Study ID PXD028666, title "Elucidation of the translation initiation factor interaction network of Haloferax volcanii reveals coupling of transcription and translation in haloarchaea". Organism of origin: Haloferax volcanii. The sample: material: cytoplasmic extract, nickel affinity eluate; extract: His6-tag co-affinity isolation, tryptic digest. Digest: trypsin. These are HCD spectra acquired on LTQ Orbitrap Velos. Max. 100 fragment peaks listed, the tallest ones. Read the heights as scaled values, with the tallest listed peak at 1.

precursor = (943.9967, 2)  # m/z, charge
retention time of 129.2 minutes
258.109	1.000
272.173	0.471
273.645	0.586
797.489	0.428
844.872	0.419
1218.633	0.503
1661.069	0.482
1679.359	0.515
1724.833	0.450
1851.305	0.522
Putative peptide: EQLAVEAYADALELVPR (possible, 60%)
Measured neutral mass: 1885.979 Da
Marked peaks:
- 258.109: b2
- 272.173: y2
- 797.489: y7